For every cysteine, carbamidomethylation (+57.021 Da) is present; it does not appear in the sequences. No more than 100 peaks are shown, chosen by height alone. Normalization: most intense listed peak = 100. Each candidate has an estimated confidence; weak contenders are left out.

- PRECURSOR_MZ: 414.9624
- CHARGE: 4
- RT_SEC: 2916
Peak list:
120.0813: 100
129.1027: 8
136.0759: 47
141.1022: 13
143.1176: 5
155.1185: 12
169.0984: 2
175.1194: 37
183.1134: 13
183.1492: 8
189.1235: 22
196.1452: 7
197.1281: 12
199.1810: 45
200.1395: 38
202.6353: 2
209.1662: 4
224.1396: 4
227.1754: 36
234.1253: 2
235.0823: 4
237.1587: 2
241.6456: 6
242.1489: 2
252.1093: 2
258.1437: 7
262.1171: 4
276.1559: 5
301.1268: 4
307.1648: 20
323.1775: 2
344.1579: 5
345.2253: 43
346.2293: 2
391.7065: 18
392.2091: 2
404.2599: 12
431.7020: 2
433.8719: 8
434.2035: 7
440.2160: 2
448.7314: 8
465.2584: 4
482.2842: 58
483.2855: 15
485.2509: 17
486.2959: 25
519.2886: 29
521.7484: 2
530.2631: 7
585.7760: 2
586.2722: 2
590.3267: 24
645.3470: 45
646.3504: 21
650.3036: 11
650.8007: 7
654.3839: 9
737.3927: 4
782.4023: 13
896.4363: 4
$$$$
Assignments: 175.1194 -> y1 +R; 345.2253 -> y3 +GI; 482.2842 -> y4 +H; 241.6456 -> y4²⁺; 645.3470 -> y5 +Y; 323.1775 -> y5²⁺; 782.4023 -> y6 +H; 391.7065 -> y6²⁺; 448.7314 -> y7²⁺ +N; 530.2631 -> y8²⁺ +Y; 465.2584 -> y4-NH3; 440.2160 -> y7-NH3²⁺; 521.7484 -> y8-NH3²⁺; 585.7760 -> y9-H2O²⁺; 650.3036 -> y10-NH3²⁺; 200.1395 -> a2; 199.1810 -> int. LL-CO; 227.1754 -> int. LL; 252.1093 -> int. NH; 136.0759 -> imm(Y); 346.2293 -> y3 iso1; 392.2091 -> y6²⁺ iso1; 483.2855 -> y4 iso1; 586.2722 -> y9-H2O²⁺ iso1; 646.3504 -> y5 iso1; 650.8007 -> y10-NH3²⁺ iso1
Peptide call: NLLQEYNHYHGIR
Estimated probability: 0.99
Modified residues: none
Elemental formula: C74H109N23O21
Monoisotopic mass: 1655.8168 Da
Precursor mass error: +2.2 ppm
Intensity explained: 54%
Order not shown by the fragments: N1-E5, G11-I12
Apparently also in the isolation window: QLFNFADTKR, 3+, precursor 413.89. Ions: 242.1489 -> b2; 404.2599 -> y3; 519.2886 -> y4; 590.3267 -> y5; 737.3927 -> y6

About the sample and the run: The sample derives from Arabidopsis thaliana. The sample: strain: Col-0; material: roots; treatment: naphthyl acetic acid; dose: 5 µM; time: 3 days after treatment (17 days growth); medium: 0.3x Murashige and Skoog, 1% sucrose, liquid; extract: anti-GFP co-immunoprecipitation of crosslinked microsomes. The peptides result from digestion with trypsin. Measured on Q Exactive.